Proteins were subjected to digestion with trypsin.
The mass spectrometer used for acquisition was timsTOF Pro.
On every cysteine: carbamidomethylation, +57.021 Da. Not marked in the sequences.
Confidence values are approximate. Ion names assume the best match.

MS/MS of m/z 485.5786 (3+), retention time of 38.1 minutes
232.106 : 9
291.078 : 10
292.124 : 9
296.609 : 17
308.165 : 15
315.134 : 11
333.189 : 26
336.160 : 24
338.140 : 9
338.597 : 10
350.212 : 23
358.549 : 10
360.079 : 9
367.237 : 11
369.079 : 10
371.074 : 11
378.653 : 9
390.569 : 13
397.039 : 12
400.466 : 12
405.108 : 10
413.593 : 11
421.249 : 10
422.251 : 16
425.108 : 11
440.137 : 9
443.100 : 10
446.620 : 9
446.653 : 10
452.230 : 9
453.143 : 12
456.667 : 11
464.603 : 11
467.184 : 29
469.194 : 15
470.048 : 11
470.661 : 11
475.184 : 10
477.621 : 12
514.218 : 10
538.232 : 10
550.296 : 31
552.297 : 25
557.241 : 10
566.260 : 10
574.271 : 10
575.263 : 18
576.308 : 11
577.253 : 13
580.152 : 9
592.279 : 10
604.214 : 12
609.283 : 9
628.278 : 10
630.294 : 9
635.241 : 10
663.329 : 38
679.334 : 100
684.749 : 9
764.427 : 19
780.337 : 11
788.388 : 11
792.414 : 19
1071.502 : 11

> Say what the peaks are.
333.189,y2
338.140,int(HAE)
350.212,b3
421.249,b4
467.184,int(HAEE)
550.296,b5
574.271,y4-H2O
575.263,y4-NH3
592.279,y4
663.329,y5
679.334,b6
764.427,a7
792.414,b7

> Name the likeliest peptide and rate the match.
IVHAEELAQMWK, 0.99

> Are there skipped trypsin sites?
The peptide contains none.